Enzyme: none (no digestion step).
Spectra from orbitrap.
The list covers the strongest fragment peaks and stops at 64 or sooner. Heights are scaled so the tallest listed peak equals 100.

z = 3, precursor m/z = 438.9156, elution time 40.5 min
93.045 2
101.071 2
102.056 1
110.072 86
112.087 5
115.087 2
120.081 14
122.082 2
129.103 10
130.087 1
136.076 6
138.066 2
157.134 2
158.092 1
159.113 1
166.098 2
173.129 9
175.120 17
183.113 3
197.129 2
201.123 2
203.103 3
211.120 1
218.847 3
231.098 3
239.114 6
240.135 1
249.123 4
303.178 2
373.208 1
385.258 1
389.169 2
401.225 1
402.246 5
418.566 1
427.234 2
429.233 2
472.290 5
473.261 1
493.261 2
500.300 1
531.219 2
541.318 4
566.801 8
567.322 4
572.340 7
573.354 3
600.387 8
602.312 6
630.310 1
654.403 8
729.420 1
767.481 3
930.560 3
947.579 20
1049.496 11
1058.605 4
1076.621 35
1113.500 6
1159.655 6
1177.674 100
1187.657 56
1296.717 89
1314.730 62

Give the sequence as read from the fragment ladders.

With a charge of 3+, the precursor at m/z 438.9156 amounts to 1313.725 Da as a neutral molecule.

Series: y; read from: C-terminus; start: water plus a proton (19.018):
y1 175.120: +156.102 = R
y2 303.178: +128.058 = Q
y3 402.246: +99.068 = V
y ion 947.579: +545.333 = residues not identified by this step
y ion 1076.621: +129.042 = E
y ion 1177.674: +101.053 = T
From the last y ion to the intact peptide (MH+): 137.06 = H

We read the b series from the N-terminus, starting from a proton (1.007):
b2 239.114: +238.107 = maybe H + T; order not shown
b4 531.219: +292.105 = maybe E + Y; order not shown

b 531.219 plus y 947.579 differs from the neutral mass plus two protons by 163.06 = Y
b 531.219 plus y 402.246 differs from the neutral mass plus two protons by 382.27 = residues not identified by this step

From these steps alone: HTEY<gap 382.27>VQR.

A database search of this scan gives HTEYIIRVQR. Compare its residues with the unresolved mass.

The gap of 382.27 is IIR, calculated 382.269.
Whole peptide: calculated 1313.720 Da, measured 1313.725.

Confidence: high, 99%
Explained peaks: {"imm. Q": 101.071, "imm. E": 102.056, "imm. H": 110.072, "imm. R-NH3": 112.087, "imm. Y": 136.076, "y1-NH3": 158.092, "y1": 175.120, "internal-TE-CO": 203.103, "a2": 211.120, "internal-TE": 231.098, "b2": 239.114, "y2": 303.178, "y3": 402.246, "b4": 531.219, "y4-NH3": 541.318, "y5-NH3": 654.403, "y6-NH3": 767.481, "y7-NH3": 930.560, "y7": 947.579, "y8-H2O": 1058.605, "y8": 1076.621, "y9-H2O": 1159.655, "y9": 1177.674, "p": 1314.730}